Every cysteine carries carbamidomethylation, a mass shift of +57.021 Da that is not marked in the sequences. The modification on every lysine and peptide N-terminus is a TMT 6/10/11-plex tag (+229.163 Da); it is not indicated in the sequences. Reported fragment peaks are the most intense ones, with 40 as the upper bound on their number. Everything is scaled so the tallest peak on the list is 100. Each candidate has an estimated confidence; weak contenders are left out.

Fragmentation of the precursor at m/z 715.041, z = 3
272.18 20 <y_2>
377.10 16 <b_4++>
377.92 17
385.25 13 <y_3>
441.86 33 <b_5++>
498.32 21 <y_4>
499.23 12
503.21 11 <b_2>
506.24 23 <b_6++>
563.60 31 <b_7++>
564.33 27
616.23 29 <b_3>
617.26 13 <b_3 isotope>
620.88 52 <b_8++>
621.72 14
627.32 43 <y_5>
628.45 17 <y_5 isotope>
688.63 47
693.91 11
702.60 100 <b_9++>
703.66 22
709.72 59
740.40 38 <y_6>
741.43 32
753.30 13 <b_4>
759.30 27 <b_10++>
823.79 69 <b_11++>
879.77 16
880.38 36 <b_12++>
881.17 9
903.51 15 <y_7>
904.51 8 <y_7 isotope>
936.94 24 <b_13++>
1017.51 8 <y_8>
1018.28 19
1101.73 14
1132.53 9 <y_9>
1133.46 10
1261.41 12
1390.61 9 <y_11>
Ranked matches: {"CLIHEEDNYIELIPR": "confident"}
Chemical formula: C92[13C]4H152N23[15N]O29S
Theoretical neutral mass: 2142.0982 Da
Matched intensity: 68%
Backbone bonds with an ion: 12 of 14
Precursor neutral mass: 2142.101 Da

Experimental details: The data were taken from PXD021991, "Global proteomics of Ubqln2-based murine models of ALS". Organisms in this study: Homo sapiens and Mus musculus. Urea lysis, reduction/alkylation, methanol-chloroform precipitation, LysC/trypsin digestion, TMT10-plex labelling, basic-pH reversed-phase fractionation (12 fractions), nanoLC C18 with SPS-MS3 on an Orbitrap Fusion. Conditions of this sample: material: hippocampus; tmt channels: Ubqln2 knockout and wild type littermates mixed; method: TMT10-plex SPS-MS3, Orbitrap Fusion; fraction: 2. Proteins were proteolysed with trypsin. Method used for fragmentation: CID. Fragment masses are of low resolution, good to about 0.5 m/z.